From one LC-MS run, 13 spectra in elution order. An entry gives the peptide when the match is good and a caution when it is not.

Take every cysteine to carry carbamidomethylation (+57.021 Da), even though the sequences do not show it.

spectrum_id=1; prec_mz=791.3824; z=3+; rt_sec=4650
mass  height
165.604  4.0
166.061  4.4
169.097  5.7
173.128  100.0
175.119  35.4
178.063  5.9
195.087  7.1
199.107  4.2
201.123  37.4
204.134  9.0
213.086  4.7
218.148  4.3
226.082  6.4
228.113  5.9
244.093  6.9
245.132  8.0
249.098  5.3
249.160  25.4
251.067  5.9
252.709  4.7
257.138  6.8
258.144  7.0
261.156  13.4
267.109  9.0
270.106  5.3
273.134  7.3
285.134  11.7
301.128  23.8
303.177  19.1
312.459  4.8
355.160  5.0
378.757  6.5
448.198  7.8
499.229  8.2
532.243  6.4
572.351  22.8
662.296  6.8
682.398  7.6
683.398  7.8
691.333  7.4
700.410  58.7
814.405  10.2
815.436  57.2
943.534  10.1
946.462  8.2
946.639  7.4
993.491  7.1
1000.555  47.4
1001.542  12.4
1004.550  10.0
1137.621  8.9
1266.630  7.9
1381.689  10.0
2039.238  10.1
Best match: SLEN[Deamidated]YHFVDEHGKDQGINIR
Certainty: 0.85
Runners-up: SLENYHFVDEHGKDQGINIR at M+1, probability 0.10
Modifications: deamidation on N4; Molecular formula: C103H154N30O35; Backbone bonds with an ion: 9 of 19; Protein's organism: Homo sapiens
Annotated peaks for the leading candidate: a2 = 173.13; y6 = 700.41; y7 = 815.44; y9 = 1000.56; b2 = 201.12; y1 = 175.12; int. YH = 301.13; y5 = 572.35; int. HF = 285.13; y8 = 943.53; y12 = 1381.69; int. EH = 267.11; y10 = 1137.62; int. HFVD = 499.23; int. YHF = 448.20; int. YH-CO = 273.13; int. HG = 195.09; int. DQ = 244.09; int. HF-CO = 257.14; int. EH-H2O = 249.10

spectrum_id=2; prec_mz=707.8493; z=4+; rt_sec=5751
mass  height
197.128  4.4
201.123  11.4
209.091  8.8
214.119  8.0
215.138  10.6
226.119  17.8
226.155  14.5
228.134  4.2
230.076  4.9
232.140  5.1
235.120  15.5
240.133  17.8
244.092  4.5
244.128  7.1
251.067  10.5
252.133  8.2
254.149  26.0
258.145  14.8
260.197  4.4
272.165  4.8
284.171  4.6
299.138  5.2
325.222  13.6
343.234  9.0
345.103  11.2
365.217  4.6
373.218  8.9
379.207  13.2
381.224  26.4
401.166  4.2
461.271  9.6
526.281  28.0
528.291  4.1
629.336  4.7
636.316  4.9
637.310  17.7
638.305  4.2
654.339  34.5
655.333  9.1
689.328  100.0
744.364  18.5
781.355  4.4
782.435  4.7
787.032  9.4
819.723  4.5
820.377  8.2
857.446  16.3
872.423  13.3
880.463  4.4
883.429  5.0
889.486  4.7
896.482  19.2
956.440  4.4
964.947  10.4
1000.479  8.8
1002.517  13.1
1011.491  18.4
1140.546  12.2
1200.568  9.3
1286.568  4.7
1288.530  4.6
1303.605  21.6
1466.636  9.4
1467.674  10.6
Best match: VGTLVGEDKYGNKYYEDNKQFFGR at M+1
Certainty: 0.90
Modifications: none; Molecular formula: C128H187N33O40; Backbone bonds with an ion: 13 of 23; Protein's organism: Homo sapiens
Annotated peaks: y5 = 654.34; y4 = 526.28; y10 = 1303.61; y7 = 896.48; y8 = 1011.49; b3-H2O = 240.13; y5-NH3 = 637.31; b3 = 258.15; y3 = 379.21; y9 = 1140.55; y15^2 = 964.95; y2 = 232.14; y14^2 = 883.43; y6 = 782.44; y10-NH3 = 1286.57; y20^3 = 819.72; y15-NH3^2 = 956.44; int. VGED = 401.17

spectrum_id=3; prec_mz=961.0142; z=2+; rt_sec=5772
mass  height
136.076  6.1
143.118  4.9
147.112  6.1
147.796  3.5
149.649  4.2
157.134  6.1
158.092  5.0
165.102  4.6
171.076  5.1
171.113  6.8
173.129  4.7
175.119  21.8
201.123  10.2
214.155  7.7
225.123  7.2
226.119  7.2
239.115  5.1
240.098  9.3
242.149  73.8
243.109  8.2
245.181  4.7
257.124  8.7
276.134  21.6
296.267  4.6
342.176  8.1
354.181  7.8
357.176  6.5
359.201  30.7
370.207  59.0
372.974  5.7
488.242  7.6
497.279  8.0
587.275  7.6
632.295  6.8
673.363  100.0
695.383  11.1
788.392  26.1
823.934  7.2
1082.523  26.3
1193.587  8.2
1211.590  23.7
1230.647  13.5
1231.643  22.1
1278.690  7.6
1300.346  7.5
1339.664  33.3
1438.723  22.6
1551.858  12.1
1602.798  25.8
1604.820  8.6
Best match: IQQLVKEFFN[Deamidated]GKEPSR
Certainty: 0.99
Modifications: deamidation on N10; Molecular formula: C87H137N23O26; Backbone bonds with an ion: 11 of 15; Protein's organism: Homo sapiens
Annotated peaks: y6 = 673.36; b2 = 242.15; b3 = 370.21; y11 = 1339.66; y3 = 359.20; y9 = 1082.52; y7 = 788.39; y10 = 1211.59; y12 = 1438.72; b10-NH3 = 1231.64; y1 = 175.12; b10-H2O = 1230.65; int. QQ = 257.12; y3-NH3 = 342.18; a2 = 214.16; y4 = 488.24; b2-NH3 = 225.12; y1-NH3 = 158.09

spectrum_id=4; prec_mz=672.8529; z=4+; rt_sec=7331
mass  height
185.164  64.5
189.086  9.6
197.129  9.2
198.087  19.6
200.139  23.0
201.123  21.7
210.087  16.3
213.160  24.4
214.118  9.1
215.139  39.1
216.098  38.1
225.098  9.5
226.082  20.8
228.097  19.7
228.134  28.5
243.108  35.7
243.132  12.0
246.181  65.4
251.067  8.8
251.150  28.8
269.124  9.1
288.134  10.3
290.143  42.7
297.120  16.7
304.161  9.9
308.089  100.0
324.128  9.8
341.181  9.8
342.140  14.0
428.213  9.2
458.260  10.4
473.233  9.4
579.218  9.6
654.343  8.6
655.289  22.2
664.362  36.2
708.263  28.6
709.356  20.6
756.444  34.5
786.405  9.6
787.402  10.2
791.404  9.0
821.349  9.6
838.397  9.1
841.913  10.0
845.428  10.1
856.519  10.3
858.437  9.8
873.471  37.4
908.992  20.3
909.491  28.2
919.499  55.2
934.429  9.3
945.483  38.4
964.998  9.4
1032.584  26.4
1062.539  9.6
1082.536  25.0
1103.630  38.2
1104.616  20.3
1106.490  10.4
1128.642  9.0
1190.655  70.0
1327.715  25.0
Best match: GSTNLGVNQAGFTLHSAIYAARPDVK at M+1
Certainty: 0.80
Runners-up: GSTNLGVN[Deamidated]QAGFTLHSAIYAARPDVK, probability 0.05
Protein's organism: Homo sapiens
Annotated peaks for the leading candidate: y11 = 1190.66; y2 = 246.18; y8 = 919.50; y10 = 1103.63; y16^2 = 873.47; y12^2 = 664.36; y7 = 756.44; y17^2+i = 909.49; y9 = 1032.58; y12 = 1327.72; y17^2 = 908.99; b3-H2O = 228.10; b4-H2O = 342.14; y4 = 458.26; b5 = 473.23

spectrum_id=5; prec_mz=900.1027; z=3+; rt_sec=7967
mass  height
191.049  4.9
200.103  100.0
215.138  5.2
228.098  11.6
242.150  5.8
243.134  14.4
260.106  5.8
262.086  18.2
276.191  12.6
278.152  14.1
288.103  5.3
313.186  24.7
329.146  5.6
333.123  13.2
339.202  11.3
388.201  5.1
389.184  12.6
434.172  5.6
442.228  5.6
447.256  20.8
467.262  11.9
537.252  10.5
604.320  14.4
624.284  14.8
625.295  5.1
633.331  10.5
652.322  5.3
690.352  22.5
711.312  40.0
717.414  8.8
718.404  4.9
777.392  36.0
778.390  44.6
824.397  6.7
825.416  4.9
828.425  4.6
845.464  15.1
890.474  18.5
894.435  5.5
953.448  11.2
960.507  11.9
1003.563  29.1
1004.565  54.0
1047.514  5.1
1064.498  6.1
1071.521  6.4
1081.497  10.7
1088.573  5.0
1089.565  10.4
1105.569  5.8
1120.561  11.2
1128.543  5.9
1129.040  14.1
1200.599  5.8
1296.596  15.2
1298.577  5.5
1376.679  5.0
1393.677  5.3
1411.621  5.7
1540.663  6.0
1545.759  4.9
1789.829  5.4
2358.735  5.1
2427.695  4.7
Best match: AQLEPLQQHLQDSQQEISSMQMK at M+1
Certainty: 0.55
Runners-up: AQLEPLQQHLQ[Deamidated]DSQQEISSMQMK, probability 0.25
Annotated peaks for the leading candidate: b2 = 200.10; y6 = 711.31; b3 = 313.19; b8-H2O = 890.47; y11 = 1296.60; y5 = 624.28; int. PLQQH = 604.32; y2 = 278.15; y19^2+i = 1129.04; y3-NH3 = 389.18; int. PLQQ = 467.26; int. PLQ = 339.20; y8 = 953.45; y9 = 1081.50; y4 = 537.25; y7 = 824.40; y19^2 = 1128.54; y12 = 1411.62; b4 = 442.23; int. SSMQ = 434.17; y15 = 1789.83; y3-H2O = 388.20

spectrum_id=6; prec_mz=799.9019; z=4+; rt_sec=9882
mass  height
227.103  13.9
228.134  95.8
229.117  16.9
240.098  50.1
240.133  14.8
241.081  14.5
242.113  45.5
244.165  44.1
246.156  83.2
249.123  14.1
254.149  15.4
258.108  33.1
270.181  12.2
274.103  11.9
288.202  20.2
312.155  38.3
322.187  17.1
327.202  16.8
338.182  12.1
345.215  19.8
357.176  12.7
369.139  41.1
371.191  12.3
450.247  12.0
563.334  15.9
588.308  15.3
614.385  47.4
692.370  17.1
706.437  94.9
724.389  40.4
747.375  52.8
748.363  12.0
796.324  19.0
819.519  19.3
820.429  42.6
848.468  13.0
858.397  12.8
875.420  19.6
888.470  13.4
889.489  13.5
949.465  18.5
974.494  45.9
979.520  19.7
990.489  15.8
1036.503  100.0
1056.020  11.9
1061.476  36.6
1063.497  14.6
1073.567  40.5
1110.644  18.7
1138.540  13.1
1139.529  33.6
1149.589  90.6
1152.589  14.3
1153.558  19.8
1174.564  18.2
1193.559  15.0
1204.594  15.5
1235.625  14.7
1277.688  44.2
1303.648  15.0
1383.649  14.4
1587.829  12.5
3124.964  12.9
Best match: VQEQELKSEFEQNLSEKLSEQELQFR at M+1
Certainty: 0.85
Modifications: none; Molecular formula: C138H219N37O50; Backbone bonds with an ion: 12 of 25; Protein's organism: Homo sapiens
Annotated peaks: y8 = 1036.50; b2 = 228.13; y9 = 1149.59; y12^2 = 747.38; y10 = 1277.69; y6 = 820.43; y7 = 949.47; y2 = 322.19; y5 = 692.37; y4 = 563.33; b3 = 357.18; int. QEL = 371.19; y3 = 450.25

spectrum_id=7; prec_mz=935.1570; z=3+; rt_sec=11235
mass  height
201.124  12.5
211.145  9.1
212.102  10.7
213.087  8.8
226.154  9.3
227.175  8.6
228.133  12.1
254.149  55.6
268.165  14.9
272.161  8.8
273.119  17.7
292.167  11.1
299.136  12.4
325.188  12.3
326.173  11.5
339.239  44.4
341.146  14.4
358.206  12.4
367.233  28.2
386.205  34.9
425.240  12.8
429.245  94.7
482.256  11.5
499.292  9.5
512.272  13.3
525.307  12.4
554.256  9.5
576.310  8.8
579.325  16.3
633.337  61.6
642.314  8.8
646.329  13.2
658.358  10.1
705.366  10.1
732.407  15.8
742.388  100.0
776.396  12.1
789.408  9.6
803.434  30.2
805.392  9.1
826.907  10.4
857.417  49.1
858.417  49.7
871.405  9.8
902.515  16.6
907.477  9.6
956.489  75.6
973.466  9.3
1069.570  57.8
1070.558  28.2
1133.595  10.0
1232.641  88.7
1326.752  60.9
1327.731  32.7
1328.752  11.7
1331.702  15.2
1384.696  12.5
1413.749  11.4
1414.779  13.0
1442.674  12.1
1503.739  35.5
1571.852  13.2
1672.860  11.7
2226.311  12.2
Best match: ASNLLLNYKNPDQVYLVDYGLAYR at M+1
Certainty: 0.85
Modifications: none; Molecular formula: C129H196N32O38; Backbone bonds with an ion: 10 of 23; Protein's organism: Homo sapiens
Annotated peaks: y6 = 742.39; y10 = 1232.64; y8 = 956.49; y9 = 1069.57; y7+i = 858.42; y7 = 857.42; b4 = 386.21; b3 = 273.12; y5 = 579.33; y11 = 1331.70; int. PDQ = 341.15; a4 = 358.21; b5-NH3 = 482.26; b5 = 499.29

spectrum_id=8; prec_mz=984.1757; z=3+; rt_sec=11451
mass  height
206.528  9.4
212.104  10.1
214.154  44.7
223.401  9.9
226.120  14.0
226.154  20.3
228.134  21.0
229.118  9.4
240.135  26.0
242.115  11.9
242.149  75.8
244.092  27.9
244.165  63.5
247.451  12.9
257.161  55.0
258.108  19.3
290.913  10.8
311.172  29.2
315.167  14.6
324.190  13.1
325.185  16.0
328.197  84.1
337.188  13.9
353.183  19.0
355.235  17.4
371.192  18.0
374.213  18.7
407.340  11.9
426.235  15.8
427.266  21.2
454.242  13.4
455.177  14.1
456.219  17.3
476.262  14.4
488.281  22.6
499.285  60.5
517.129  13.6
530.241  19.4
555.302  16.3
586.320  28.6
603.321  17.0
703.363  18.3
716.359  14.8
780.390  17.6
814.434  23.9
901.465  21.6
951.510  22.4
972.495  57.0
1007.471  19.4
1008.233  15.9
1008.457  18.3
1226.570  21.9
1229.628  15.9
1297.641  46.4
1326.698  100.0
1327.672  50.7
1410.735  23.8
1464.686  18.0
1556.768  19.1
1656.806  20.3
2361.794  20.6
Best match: VR[Deamidated]AVPTWASVQVVDDPGSLASVESPGTPK
Certainty: 0.90
Modifications: citrullination on R2; Molecular formula: C130H208N34O44; Backbone bonds with an ion: 12 of 28; Protein's organism: Homo sapiens
Annotated peaks: y14 = 1326.70; b3 = 328.20; y2 = 244.17; y5 = 499.29; y10 = 972.50; b2 = 257.16; b3-NH3 = 311.17; y6 = 586.32; b2-NH3 = 240.14; y8 = 814.43; b9-H2O = 951.51; y9 = 901.47; b4 = 427.27; int. VQ = 228.13; y2-H2O = 226.15; y16 = 1556.77; int. PGTP = 353.18; y13 = 1229.63; int. PGSLA = 426.24; int. SVQ = 315.17; b9-H2O^2 = 476.26; int. PGS = 242.12; int. VE = 229.12

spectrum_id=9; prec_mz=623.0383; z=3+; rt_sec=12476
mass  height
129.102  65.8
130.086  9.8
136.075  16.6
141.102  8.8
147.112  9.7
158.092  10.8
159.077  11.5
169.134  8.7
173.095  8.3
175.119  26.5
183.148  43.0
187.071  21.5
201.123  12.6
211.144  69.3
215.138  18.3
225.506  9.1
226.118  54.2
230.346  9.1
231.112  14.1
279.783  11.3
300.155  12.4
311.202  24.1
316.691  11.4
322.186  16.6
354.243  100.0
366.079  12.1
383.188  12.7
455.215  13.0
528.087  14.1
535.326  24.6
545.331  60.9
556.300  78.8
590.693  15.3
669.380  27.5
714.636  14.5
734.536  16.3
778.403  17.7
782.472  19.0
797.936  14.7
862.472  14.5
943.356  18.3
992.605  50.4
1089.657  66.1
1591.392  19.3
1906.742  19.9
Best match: ELPQPLVPPLLLPHFR at M+1
Certainty: 0.90
Modifications: none; Molecular formula: C91H144N22O20; Backbone bonds with an ion: 7 of 15; Protein's organism: Homo sapiens
Annotated peaks: y4 = 556.30; y9 = 1089.66; y9^2 = 545.33; y8 = 992.61; y5 = 669.38; y1 = 175.12; int. PQPLV = 535.33; y6 = 782.47; a2 = 215.14; y2 = 322.19; y1-NH3 = 158.09

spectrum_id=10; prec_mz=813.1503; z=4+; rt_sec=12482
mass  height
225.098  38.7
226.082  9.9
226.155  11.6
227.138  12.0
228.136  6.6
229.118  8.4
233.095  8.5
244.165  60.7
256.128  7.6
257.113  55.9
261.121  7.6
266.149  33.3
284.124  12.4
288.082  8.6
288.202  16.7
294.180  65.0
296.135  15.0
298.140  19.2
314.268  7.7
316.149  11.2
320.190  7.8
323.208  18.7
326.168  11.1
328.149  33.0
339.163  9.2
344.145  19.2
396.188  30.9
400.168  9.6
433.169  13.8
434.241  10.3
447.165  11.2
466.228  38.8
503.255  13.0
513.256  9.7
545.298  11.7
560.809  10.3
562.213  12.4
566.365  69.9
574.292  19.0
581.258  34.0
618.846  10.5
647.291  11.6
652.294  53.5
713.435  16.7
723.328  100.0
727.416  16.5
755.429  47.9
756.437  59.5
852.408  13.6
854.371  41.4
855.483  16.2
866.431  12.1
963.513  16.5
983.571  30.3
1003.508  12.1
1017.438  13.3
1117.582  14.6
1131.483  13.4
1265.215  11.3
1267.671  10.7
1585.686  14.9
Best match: LPDGYEFKFPNRLNLEAINYMAADGDFK at M+1
Certainty: 0.55
Runners-up: LPDGYEFKFPNRLN[Deamidated]LEAINYMAADGDFK, probability 0.20; LPDGYEFKFPN[Deamidated]RLNLEAINYMAADGDFK, probability 0.15
Protein's organism: Homo sapiens
Annotated peaks for the leading candidate: y7 = 723.33; y2 = 294.18; y6 = 652.29; y8 = 854.37; y4 = 466.23; y5 = 581.26; int. PDGY = 433.17; y10 = 1131.48; y9 = 1017.44; int. PDGYE = 562.21; b22^3 = 866.43; b3 = 326.17; int. DGD = 288.08

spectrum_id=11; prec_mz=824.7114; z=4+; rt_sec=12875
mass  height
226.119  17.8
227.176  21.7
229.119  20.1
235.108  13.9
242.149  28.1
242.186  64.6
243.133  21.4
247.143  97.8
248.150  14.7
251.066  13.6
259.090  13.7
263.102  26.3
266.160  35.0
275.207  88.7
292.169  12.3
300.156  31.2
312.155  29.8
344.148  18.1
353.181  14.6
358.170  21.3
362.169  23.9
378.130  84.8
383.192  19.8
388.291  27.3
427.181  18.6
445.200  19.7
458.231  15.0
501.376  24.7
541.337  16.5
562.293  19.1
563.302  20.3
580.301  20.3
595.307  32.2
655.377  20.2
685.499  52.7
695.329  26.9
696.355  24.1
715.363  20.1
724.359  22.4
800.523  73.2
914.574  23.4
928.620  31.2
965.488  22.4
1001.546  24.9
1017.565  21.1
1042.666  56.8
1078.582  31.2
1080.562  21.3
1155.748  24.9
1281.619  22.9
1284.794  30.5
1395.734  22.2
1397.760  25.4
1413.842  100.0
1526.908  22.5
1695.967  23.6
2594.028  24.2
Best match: VFDDLTLHKTDLEIQIEELNKDLALLKK at M+1
Certainty: 0.90
Modifications: none; Molecular formula: C149H248N36O47; Backbone bonds with an ion: 13 of 27; Protein's organism: Homo sapiens
Annotated peaks: y12 = 1413.84; b2 = 247.14; y2 = 275.21; int. FDD = 378.13; y7 = 800.52; y9 = 1042.67; y6 = 685.50; y8 = 928.62; int. DLA = 300.16; y11 = 1284.79; y3 = 388.29; y10 = 1155.75; y4 = 501.38; b3 = 362.17; y13 = 1526.91; int. NKD = 358.17

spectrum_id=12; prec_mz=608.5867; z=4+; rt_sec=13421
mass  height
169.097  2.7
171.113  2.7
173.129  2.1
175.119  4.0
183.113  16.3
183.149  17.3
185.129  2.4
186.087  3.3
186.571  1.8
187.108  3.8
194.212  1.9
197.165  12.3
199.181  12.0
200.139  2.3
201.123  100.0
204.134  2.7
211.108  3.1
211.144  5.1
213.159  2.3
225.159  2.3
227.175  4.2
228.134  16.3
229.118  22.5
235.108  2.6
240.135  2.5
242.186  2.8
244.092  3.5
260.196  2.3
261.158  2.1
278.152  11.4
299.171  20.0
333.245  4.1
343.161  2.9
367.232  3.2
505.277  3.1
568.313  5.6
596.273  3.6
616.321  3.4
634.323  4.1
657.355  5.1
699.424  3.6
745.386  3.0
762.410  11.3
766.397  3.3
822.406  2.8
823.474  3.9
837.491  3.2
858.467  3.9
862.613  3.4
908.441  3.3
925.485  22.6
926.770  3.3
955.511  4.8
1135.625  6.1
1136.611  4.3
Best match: DLLNALKSVINDPIYKENIMK
Certainty: 0.90
Modifications: none; Molecular formula: C109H183N27O33S; Backbone bonds with an ion: 7 of 20; Protein's organism: Homo sapiens
Annotated peaks: a2 = 201.12; y7 = 925.49; b2 = 229.12; int. LNA = 299.17; int. PI-CO = 183.15; int. LN = 228.13; int. LL-CO = 199.18; y2 = 278.15; y6 = 762.41; y9 = 1135.63; y9^2 = 568.31; int. PI = 211.14; b17-NH3^2 = 955.51; int. LL = 227.18; y5 = 634.32; int. SV = 187.11; int. EN = 244.09; y5-H2O = 616.32; int. NA = 186.09; y7-NH3 = 908.44; b8-H2O = 837.49; b2-H2O = 211.11; y4 = 505.28; y6-NH3 = 745.39; int. IND = 343.16; int. LK = 242.19; int. SV-H2O = 169.10; int. AL = 185.13; int. VI = 213.16; int. LN-CO = 200.14

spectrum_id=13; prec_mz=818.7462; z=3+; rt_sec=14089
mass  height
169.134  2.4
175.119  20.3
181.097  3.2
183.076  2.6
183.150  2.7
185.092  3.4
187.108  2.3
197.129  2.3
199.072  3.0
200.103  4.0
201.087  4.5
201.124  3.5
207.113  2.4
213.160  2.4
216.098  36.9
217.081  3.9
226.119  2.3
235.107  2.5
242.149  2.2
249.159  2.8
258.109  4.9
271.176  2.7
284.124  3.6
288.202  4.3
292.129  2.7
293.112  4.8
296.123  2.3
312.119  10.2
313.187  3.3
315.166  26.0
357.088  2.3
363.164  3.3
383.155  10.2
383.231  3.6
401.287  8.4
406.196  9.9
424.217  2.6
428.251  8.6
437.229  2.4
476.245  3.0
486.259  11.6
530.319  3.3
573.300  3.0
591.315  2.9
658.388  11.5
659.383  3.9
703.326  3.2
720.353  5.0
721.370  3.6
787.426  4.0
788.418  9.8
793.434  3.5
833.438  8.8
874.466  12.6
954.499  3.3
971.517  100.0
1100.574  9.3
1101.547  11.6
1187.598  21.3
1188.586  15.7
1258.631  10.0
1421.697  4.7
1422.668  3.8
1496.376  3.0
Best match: TNVLYELAQYASEPSEQELLR at M+1
Certainty: 0.90
Modifications: none; Molecular formula: C108H169N27O38; Backbone bonds with an ion: 17 of 20; Protein's organism: Homo sapiens
Annotated peaks: y8 = 971.52; b2 = 216.10; b3 = 315.17; y10 = 1187.60; y1 = 175.12; y7 = 874.47; y8^2 = 486.26; y5 = 658.39; y11 = 1258.63; int. LYE = 406.20; y9 = 1100.57; b7 = 833.44; b4 = 428.25; y3 = 401.29; b6 = 720.35; int. EQ = 258.11; int. YE = 293.11; y12 = 1421.70; y2 = 288.20; int. AQ = 200.10; y6 = 787.43; int. SE = 217.08; int. PS = 185.09; y8-NH3 = 954.50; int. LAQ = 313.19; int. AQY = 363.16; b6-NH3 = 703.33; b2-NH3 = 199.07; b5-H2O = 573.30; b5 = 591.32; y2-NH3 = 271.18; int. QY = 292.13; int. YA = 235.11; int. VL = 213.16; int. YA-CO = 207.11

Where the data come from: The specimen is from Homo sapiens. Experimental condition: material: colon mucosa biopsy; clinical group: rheumatoid arthritis, gastrointestinal healthy; method: label-free LC-MS/MS, Q Exactive Plus, positive DDA. Digested with trypsin. Peptides were fragmented with HCD.